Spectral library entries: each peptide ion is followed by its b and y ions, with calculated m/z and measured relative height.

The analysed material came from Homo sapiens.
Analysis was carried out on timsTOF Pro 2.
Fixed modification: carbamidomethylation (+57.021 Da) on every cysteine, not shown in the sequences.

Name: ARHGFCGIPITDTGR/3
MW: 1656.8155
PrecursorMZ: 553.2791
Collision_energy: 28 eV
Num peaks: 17
228.146 16 b2
333.188 28 y3
365.166 53 b6(2+)
365.204 40 b3
380.203 58 y7(2+)
393.677 46 b7(2+)
448.215 34 y4
450.219 46 b8(2+)
498.745 48 b9(2+)
549.263 51 y5
569.294 34 b5
662.347 53 y6
729.325 37 b6
742.359 29 b14(2+)
759.400 100 y7
786.346 46 b7
899.430 48 b8

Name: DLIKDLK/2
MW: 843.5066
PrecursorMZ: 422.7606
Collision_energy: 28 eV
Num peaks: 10
229.118 11 b2
260.197 44 y2
342.202 49 b3
375.224 30 y3
470.297 36 b4
503.319 52 y4
585.324 91 b5
616.403 100 y5
698.408 23 b6
729.487 9 y6

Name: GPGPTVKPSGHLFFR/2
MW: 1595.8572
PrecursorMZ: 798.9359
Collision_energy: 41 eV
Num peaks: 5
509.272 96 b6
637.367 100 b7
960.505 92 y8
1088.600 100 y9
1187.668 77 y10

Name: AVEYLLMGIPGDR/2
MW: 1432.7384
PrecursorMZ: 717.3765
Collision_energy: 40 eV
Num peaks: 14
290.146 36 y2
300.155 46 b3
444.220 100 y4
463.219 32 b4
557.304 27 y5
576.303 29 b5
614.326 40 y6
689.387 65 b6
745.366 52 y7
858.450 47 y8
877.449 24 b8
971.534 25 y9
1134.598 40 y10
1263.640 22 y11

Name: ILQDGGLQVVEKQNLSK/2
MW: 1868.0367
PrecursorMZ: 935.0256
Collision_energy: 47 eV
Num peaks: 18
234.145 45 y2
355.234 100 b3
470.261 34 b4
527.282 35 b5
584.304 41 b6
589.330 38 y5
697.388 35 b7
717.425 50 y6
825.446 13 b8
846.468 26 y7
924.515 12 b9
945.536 13 y8
1044.605 33 y9
1172.663 22 y10
1285.747 28 y11
1399.790 12 y13
1514.817 20 y14
1522.822 11 b14

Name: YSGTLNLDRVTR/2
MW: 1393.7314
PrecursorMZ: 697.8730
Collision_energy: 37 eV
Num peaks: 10
409.172 90 b4
531.336 60 y4
646.363 100 y5
749.383 64 b7
759.447 76 y6
864.410 80 b8
873.490 65 y7
1020.511 36 b9
1220.627 80 b11
1231.675 51 y11